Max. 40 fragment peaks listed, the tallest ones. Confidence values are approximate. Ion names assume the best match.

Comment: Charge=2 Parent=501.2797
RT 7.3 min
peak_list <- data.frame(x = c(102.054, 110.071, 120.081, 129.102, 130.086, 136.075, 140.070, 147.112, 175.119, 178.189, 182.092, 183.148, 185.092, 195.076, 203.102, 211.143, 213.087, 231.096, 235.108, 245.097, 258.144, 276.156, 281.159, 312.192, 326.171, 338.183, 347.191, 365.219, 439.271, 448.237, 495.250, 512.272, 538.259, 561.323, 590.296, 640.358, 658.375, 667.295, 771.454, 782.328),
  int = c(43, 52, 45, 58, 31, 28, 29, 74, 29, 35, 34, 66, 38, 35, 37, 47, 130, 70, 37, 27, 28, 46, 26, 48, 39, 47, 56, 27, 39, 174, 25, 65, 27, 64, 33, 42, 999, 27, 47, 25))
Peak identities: 147.112 is y1 | 276.156 is y2 | 347.191 is y3 | 448.237 is y4 | 561.323 is y5 | 658.375 is y6 | 771.454 is y7 | 231.096 is b2 | 129.102 is y1-H2O | 130.086 is y1-NH3 | 258.144 is y2-H2O | 640.358 is y6-H2O | 213.087 is b2-H2O | 326.171 is b3-H2O | 102.054 is a1 | 203.102 is a2 | 183.148 is internal-IP-CO | 211.143 is internal-IP | 312.192 is internal-TIP | 512.272 is internal-PLTAE
Sequence: ETIPLTAEK (99%)
Modifications: none
Formula: C44H76N10O16
Calculated monoisotopic mass: 1000.5441 Da
Error: +0.8 ppm
Backbone bonds with an ion: 7 of 8
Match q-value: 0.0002
Stretches of unproven order: E1-T2

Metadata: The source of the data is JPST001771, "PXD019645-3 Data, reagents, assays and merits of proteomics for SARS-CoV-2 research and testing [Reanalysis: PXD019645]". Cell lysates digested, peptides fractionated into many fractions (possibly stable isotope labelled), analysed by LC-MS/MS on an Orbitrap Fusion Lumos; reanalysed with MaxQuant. Sample conditions: material: cells. Proteins were subjected to digestion with trypsin. Mass spectrometer used: Orbitrap Fusion Lumos.